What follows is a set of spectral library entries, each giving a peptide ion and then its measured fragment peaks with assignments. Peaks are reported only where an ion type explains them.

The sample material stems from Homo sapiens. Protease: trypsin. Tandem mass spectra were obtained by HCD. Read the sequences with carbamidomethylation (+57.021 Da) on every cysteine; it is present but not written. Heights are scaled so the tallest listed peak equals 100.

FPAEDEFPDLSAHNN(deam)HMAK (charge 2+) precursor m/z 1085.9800
120.081 13 imm F
129.102 6 y(1)-18
141.102 9 internal PA-28
169.097 25 internal PA
217.133 32 a(2)
245.076 14 internal ED
245.129 32 b(2)
269.107 24 internal HM
298.140 40 internal PAE
316.164 11 b(3)
349.190 27 y(3)
413.165 65 internal PAED
445.207 21 b(4)
486.250 90 y(4)
560.236 38 b(5)
601.276 26 y(5)
668.309 7 y(12)(2+)
671.271 20 b(6)-18
689.271 59 b(6)
715.316 32 y(6)
808.344 23 a(7)
836.347 52 b(7)
852.368 23 y(7)
923.412 23 y(8)
928.389 8 y(16)(2+)
1004.423 12 b(18)-17(2+)
1010.446 27 y(9)
1012.437 24 y(18)(2+)
1012.936 40 b(18)(2+)
1048.417 27 b(9)
1076.968 82 p-18(2+)
1105.524 9 y(10)-18
1123.526 25 y(10)
1238.544 9 y(11)
1317.593 26 y(12)-18
1335.610 100 y(12)
1482.681 13 y(13)
1685.684 23 b(15)
Chance of being right: 0.98

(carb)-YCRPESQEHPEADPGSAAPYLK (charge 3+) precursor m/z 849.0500
199.107 7 internal PE-28
227.101 25 internal PE
233.128 29 internal PY-28
260.196 40 y(2)
261.123 38 internal PY
298.139 16 internal PEA
374.209 16 internal PYL
384.188 15 internal PGSAA
413.166 50 internal PEAD
423.261 8 y(3)
520.312 90 y(4)
523.213 15 b(3)
591.351 16 y(5)
615.753 20 b(9)(2+)
658.334 15 y(13)(2+)
728.796 8 b(11)(2+)
749.312 7 b(5)
764.316 6 b(12)(2+)
813.321 14 b(13)-17(2+)
821.831 80 b(13)(2+)
898.873 15 b(15)(2+)
903.494 100 y(9)
933.376 35 b(16)-18(2+)
942.389 17 b(16)(2+)
964.403 19 b(7)
968.900 17 b(17)-18(2+)
977.899 18 b(17)(2+)
1013.423 28 b(18)(2+)
1018.511 6 y(10)
1065.438 14 a(8)
1093.438 74 b(8)
1213.474 7 b(9)-17
1230.491 57 b(9)
1315.649 30 y(13)
1642.655 20 b(13)
Chance of being right: 0.99